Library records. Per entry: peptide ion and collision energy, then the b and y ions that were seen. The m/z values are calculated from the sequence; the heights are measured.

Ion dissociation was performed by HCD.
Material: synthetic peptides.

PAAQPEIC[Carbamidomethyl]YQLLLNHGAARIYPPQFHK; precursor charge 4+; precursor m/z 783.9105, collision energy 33
147.113 -- 250 y1
169.097 -- 959 b2
240.134 -- 879 b3
284.172 -- 430 y2
368.193 -- 999 b4
431.240 -- 220 y3
465.246 -- 60 b5
594.288 -- 270 b6
656.352 -- 130 y5
692.878 -- 120 y12++
707.372 -- 360 b7
753.404 -- 679 y6
761.407 -- 240 y13++
809.423 -- 90 y20+++
818.429 -- 350 y14++
867.403 -- 260 b8
874.971 -- 350 y15++
901.467 -- 60 b24+++
916.468 -- 90 y7
931.513 -- 350 y16++
988.055 -- 280 y17++
1029.552 -- 90 y8
1052.084 -- 90 y18++
1133.616 -- 270 y19++
1158.525 -- 150 b10
1213.631 -- 130 y20++
1256.690 -- 50 y10
1384.748 -- 160 y12

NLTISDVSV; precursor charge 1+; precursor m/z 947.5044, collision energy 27
205.118 -- 85 y2
228.134 -- 779 b2
304.187 -- 51 y3
329.182 -- 745 b3
419.214 -- 17 y4
442.266 -- 322 b4
506.246 -- 135 y5
619.330 -- 186 y6
644.325 -- 999 b6
720.377 -- 119 y7
743.393 -- 880 b7
830.425 -- 390 b8

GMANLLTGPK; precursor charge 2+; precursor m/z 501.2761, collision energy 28
147.113 -- 20 y1
189.069 -- 460 b2
244.166 -- 50 y2
260.106 -- 100 b3
301.187 -- 180 y3
371.727 -- 20 y7++
374.149 -- 30 b4
402.235 -- 280 y4
407.245 -- 40 y8++
472.765 -- 30 y9++
487.233 -- 40 b5
515.319 -- 370 y5
628.403 -- 260 y6
742.446 -- 450 y7
813.483 -- 999 y8